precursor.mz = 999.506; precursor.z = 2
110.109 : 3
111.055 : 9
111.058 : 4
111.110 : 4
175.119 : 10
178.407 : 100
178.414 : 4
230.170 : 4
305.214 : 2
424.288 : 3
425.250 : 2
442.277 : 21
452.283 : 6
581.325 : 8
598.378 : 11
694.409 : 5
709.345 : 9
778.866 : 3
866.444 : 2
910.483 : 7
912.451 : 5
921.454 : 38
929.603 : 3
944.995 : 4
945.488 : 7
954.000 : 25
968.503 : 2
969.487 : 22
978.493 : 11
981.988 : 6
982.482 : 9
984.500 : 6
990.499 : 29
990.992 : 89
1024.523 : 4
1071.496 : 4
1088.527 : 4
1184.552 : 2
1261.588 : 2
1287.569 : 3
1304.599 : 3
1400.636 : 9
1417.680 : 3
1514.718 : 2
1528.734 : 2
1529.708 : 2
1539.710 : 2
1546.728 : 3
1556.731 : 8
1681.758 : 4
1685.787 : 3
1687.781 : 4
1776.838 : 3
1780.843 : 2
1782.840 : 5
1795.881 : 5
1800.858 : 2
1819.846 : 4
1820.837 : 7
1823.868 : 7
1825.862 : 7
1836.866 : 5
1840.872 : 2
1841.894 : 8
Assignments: {"175.12": "y1 +R", "442.28": "y4 +PGL", "598.38": "y5 +R", "1088.53": "y9", "1304.60": "y11 +SE", "1417.68": "y12 +L", "709.35": "y12(2+)", "1546.73": "y13 +E", "452.28": "b1 +(+304.21)-F", "581.33": "b2 +E", "694.41": "b3 +L", "910.48": "b5 +SE", "1024.52": "b6 +N", "1184.55": "b7 +C(+57.02)", "1400.64": "b9 +SE", "1556.73": "b10 +R", "778.87": "b10(2+)", "912.45": "b13(2+) +PGL", "425.25": "y4-NH3", "1071.50": "y9-NH3", "1287.57": "y11-NH3", "1529.71": "y13-NH3", "1539.71": "b10-NH3", "424.29": "a1", "1528.73": "a10", "990.50": "p-H2O(2+)", "990.99": "p-NH3(2+)", "305.21": "tag ion"}
Peptide: (+304.21)-FELSENC(+57.02)SERPGLR
Confidence: 0.99
Chemical formula: C78[13C]7H137N23[15N]2O28S
Cleavages seen: 9 of 13
From protein: Dynactin subunit 1 (DCTN1, Q14203)
Protein positions: 630-643
Protein's organism: Homo sapiens
Measured neutral mass: 1996.997 Da

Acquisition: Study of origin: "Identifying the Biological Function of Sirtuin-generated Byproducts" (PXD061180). Sample: Homo sapiens. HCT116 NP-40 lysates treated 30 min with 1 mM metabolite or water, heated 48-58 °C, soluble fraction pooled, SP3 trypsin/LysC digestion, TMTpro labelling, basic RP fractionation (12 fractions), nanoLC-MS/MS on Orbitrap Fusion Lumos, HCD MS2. Conditions of this sample: strain: HCT116; material: cell lysate; extract: soluble fraction after 48-58 °C heat gradient; multiplexed treatments: water control, O-acetyl-ADP-ribose, ADP-ribose, nicotinamide, NAD, AMP (1 mM each). Protein digestion was performed with trypsin. The fragmentation method was HCD, and the measurements were made on Orbitrap Fusion Lumos.